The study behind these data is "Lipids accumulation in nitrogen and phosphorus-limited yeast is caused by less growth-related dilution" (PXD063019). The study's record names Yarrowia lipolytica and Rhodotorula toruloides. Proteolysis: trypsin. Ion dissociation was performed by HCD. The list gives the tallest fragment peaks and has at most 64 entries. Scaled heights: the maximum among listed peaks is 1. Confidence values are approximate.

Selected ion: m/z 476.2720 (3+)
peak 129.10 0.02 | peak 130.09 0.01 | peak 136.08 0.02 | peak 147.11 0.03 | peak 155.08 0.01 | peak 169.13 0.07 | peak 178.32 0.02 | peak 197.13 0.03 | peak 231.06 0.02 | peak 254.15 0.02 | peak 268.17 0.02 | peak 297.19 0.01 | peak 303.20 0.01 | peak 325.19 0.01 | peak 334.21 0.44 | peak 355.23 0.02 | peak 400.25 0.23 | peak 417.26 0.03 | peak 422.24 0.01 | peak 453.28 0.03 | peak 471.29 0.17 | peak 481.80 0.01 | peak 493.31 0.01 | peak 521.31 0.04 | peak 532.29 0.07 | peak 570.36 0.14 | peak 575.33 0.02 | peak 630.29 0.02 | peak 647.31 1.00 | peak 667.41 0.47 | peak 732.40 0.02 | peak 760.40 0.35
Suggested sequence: RFIDDLPVAPGVK
Posterior probability: 0.99
Other candidates: n/a
Modified residues: none
Monoisotopic mass: 1425.7980 Da
Precursor mass error: -2.7 ppm
Intensity explained: 96%
From protein: RHTO0S07e03070g1_1 (FGENESH: predicted gene_7.72, A0A061B724)
Neutral mass: 1425.794 Da
Peak assignments: 147.11: y(1), 303.20: y(3), 400.25: y(4), 471.29: y(5), 570.36: y(6), 667.41: y(7), 334.21: y(7)++, 417.26: b(3), 532.29: b(4), 647.31: b(5), 760.40: b(6), 129.10: y(1)-H2O, 130.09: y(1)-NH3, 630.29: b(5)-NH3, 732.40: a(6), 155.08: int. PG, 169.13: int. PV-CO, 197.13: int. PV, 231.06: int. DD, 254.15: int. PGV, 268.17: int. PVA, 325.19: int. VAPG, 422.24: int. PVAPG, 521.31: int. PVAPGV